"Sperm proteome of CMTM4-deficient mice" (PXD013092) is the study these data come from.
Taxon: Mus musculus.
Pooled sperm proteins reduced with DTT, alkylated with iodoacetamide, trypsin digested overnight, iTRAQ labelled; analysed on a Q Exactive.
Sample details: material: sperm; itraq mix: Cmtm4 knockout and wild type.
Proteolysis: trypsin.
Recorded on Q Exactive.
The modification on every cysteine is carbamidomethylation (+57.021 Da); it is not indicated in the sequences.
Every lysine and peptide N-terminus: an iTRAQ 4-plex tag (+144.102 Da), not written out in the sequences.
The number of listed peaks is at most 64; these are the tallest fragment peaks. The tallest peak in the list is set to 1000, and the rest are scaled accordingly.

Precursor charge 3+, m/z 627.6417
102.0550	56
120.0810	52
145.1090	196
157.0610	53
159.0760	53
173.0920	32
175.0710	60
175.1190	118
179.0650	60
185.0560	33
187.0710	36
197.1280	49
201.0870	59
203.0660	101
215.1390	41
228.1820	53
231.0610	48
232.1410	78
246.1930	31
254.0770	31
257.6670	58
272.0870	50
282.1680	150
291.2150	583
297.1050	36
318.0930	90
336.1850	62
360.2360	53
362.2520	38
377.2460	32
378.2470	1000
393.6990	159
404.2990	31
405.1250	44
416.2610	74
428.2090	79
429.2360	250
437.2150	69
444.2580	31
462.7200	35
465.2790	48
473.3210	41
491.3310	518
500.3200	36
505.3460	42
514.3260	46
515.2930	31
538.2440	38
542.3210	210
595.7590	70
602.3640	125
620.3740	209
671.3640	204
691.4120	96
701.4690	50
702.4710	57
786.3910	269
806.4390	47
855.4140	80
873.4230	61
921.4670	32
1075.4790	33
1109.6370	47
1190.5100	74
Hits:
* HFLEDSSDDAELSK - very high
PTMs: only the fixed ones | Elemental formula: C75[13C]6H125N19[15N]2O30 | Mass error: -0.6 ppm | Bonds covered: 13 of 13 | Protein match: Septin-4 (Septin4, P28661) | Location: 23-36 | Protein's organism: Mus musculus
Ions assigned: Imm-E at 102.0550 | Imm-F at 120.0810 | whole tag at 145.1090 | int(SS-18) at 157.0610 | int(DA-28) at 159.0760 | int(AE-28) at 173.0920 | int(SS) at 175.0710 | int(DS-18) at 185.0560 | int(DA) at 187.0710 | int(AE) at 201.0870 | int(DS) at 203.0660 | int(DD) at 231.0610 | b1 at 282.1680 | y1 at 291.2150 | int(SDD) at 318.0930 | b4^2+ at 336.1850 | y2-18 at 360.2360 | y2 at 378.2470 | b5^2+ at 393.6990 | int(DSSD) at 405.1250 | b6-18^2+ at 428.2090 | b2 at 429.2360 | b6^2+ at 437.2150 | y3-18 at 473.3210 | y3 at 491.3310 | a3 at 514.3260 | b8^2+ at 538.2440 | b3 at 542.3210 | b9^2+ at 595.7590 | y4-18 at 602.3640 | y4 at 620.3740 | b4 at 671.3640 | y5 at 691.4120 | b5 at 786.3910 | y6 at 806.4390 | b6-18 at 855.4140 | b6 at 873.4230 | y7 at 921.4670 | b8 at 1075.4790 | b9 at 1190.5100